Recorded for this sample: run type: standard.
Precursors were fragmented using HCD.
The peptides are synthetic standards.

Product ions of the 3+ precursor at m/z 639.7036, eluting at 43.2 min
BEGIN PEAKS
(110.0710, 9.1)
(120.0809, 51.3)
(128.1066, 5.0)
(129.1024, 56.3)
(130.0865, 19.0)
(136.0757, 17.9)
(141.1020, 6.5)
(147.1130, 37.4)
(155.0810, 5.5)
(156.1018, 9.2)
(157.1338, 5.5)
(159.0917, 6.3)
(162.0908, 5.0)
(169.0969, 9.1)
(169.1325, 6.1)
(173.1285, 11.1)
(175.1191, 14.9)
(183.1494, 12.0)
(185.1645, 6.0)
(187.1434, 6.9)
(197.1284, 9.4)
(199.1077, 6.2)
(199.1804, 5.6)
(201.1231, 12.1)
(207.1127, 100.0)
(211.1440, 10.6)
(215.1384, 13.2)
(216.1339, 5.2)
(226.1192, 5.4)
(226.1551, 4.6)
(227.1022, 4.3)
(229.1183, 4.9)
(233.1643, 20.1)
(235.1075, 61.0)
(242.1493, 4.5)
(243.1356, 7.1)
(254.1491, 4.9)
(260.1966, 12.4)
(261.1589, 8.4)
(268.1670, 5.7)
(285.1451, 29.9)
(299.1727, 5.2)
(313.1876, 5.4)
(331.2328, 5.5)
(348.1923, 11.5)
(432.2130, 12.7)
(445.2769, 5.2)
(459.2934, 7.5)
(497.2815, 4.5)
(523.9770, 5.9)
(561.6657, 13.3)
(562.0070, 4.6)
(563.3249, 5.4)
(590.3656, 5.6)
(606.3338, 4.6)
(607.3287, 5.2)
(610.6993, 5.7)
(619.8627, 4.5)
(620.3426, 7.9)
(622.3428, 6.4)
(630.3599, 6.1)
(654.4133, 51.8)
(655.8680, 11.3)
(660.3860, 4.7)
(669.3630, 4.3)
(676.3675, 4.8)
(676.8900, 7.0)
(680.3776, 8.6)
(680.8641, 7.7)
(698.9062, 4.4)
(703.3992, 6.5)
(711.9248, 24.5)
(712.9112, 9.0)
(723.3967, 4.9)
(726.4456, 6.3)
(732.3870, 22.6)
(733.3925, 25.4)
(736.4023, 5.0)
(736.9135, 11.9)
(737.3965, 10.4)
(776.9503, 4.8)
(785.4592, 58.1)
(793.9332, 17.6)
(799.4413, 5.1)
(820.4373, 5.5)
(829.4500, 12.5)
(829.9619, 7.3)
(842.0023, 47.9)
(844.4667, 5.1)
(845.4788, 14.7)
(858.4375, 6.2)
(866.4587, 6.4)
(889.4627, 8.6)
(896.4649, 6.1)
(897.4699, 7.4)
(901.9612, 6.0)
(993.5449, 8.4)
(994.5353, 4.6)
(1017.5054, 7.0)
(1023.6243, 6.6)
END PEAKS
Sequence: SFLFDKRPLSPALNALK (confident, 99%)
Modified residues: none
Molecular formula: C90H145N23O23
Theoretical neutral mass: 1916.0884 Da
Mass error: +0.3 ppm
Intensity explained: 60%
Cleavages seen: 12 of 16
Matched peaks: 147.1130 y(1) | 260.1966 y(2) | 331.2328 y(3) | 445.2769 y(4) | 726.4456 y(7) | 1023.6243 y(10) | 590.3656 y(11)++ | 654.4133 y(12)++ | 711.9248 y(13)++ | 785.4592 y(14)++ | 523.9770 y(14)+++ | 842.0023 y(15)++ | 561.6657 y(15)+++ | 235.1075 b(2) | 348.1923 b(3) | 680.3776 b(12)++ | 736.9135 b(13)++ | 793.9332 b(14)++ | 829.4500 b(15)++ | 129.1024 y(1)-H2O | 130.0865 y(1)-NH3 | 703.3992 y(13)-NH3++ | 776.9503 y(14)-NH3++ | 820.4373 b(15)-H2O++ | 207.1127 a(2) | 141.1020 internal-PA-CO | 169.0969 internal-PA | 173.1285 internal-LS-CO | 183.1494 internal-PL-CO | 201.1231 internal-LS | 211.1440 internal-PL | 233.1643 internal-FL-CO | 261.1589 internal-FL | 299.1727 internal-ALN | 497.2815 internal-DKRP | 120.0809 F immonium